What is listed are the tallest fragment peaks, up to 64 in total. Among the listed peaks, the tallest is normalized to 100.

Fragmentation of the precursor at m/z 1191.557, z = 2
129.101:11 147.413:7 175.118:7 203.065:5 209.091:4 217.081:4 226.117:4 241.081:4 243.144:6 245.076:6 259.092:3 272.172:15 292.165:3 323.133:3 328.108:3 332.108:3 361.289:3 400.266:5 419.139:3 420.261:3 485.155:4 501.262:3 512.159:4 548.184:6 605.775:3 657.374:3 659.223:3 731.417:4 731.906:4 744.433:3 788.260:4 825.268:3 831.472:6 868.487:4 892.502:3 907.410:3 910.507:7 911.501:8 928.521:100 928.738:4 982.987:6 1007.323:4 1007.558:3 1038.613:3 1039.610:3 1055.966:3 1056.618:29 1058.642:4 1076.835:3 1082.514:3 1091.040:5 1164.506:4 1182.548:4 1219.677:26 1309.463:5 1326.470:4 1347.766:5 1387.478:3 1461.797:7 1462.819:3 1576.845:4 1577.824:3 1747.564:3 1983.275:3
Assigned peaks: 175.118 y1 +R, 272.172 y2 +P, 400.266 y3 +K, 744.433 y7, 831.472 y8 +S, 928.521 y9 +P, 1056.618 y10 +K, 1219.677 y11 +Y, 1347.766 y12 +K, 1461.797 y13 +N, 731.417 y13++, 1576.845 y14 +D, 203.065 b2 +SD, 419.139 b4 +TD, 548.184 b5 +E, 1055.966 b19++, 910.507 y9-H2O, 911.501 y9-NH3, 1038.613 y10-H2O, 659.223 b6-H2O, 788.260 b7-H2O, 1309.463 b11-NH3, 1182.548 precursor-H2O++, 217.081 int. DT, 241.081 int. EE-H2O, 243.144 int. NK, 245.076 int. DE, 259.092 int. EE, 292.165 int. KY, 332.108 int. DTD, 420.261 int. KYK, 1039.610 y10-H2O iso1
Peptide candidates:
1) SDTDEEEDNKYKPSSSGLKPR (0.99)
PTMs: none | Elemental formula: C98H156N28O41 | Theoretical neutral mass: 2381.0983 Da | Intensity explained: 71% | Cleavages seen: 14 of 20 | Measured neutral mass: 2381.099 Da

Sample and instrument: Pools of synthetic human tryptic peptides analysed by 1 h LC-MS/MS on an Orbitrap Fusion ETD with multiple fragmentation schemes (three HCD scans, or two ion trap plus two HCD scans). Sample details: run type: standard. Fragmentation method: HCD. No biological sample was used; the peptides were synthesised.